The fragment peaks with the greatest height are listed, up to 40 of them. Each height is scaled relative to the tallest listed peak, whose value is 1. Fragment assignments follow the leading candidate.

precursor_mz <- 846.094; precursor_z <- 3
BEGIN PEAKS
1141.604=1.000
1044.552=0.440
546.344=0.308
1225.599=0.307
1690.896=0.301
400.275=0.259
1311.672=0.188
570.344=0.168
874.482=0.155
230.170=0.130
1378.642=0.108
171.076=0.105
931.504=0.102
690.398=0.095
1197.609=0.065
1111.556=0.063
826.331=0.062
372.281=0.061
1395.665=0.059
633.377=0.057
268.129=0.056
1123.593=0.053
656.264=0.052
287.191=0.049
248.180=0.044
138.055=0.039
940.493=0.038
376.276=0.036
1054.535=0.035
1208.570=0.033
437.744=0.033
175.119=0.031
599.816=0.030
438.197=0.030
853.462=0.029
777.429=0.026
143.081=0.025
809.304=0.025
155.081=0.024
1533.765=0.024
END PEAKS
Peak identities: 376.276 (y1 +K(+229.16)), 546.344 (y3 +P(+15.99)G), 633.377 (y4 +S), 690.398 (y5 +G), 777.429 (y6 +S), 874.482 (y7 +P), 437.744 (y7++), 931.504 (y8 +G), 1044.552 (y9 +P(+15.99)), 1141.604 (y10 +P), 599.816 (y11++ +G), 1311.672 (y12 +P(+15.99)), 287.191 (b1 +(+229.16)-G), 400.275 (b2 +L), 570.344 (b4 +P(+15.99)G), 853.462 (b7 +P(+15.99)P(+15.99)G), 940.493 (b8 +S), 1054.535 (b9 +N), 1111.556 (b10 +G), 1225.599 (b11 +N), 1395.665 (b13 +P(+15.99)G), 1123.593 (y10-H2O), 1208.570 (b11-NH3), 1378.642 (b13-NH3), 372.281 (a2), 1197.609 (a11), 143.081 (internal P(+15.99)G-CO), 155.081 (internal GP), 171.076 (internal P(+15.99)G), 268.129 (internal P(+15.99)GP), 438.197 (internal P(+15.99)GPP(+15.99)G), 230.170 (intact tag)
First choice: (+229.16)-GLP(+15.99)GP(+15.99)P(+15.99)GSNGNP(+15.99)GPP(+15.99)GPSGSP(+15.99)GK(+229.16) - 0.75
Measured neutral mass: 2535.260 Da

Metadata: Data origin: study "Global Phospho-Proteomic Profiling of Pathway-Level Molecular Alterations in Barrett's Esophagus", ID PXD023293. This sample is of Homo sapiens origin. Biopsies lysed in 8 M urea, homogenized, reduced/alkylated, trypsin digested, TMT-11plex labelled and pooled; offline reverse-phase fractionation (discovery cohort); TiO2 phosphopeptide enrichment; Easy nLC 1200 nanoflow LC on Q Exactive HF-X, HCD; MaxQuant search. Conditions of this sample: material: esophageal biopsy; multiplexed: Barrett's esophagus, paired adjacent normal and non-Barrett's control biopsies. Digest: trypsin. Mass spectrometer: Q Exactive HF-X. Fragment peaks have been charge-reduced to 1+ wherever their charge could be determined.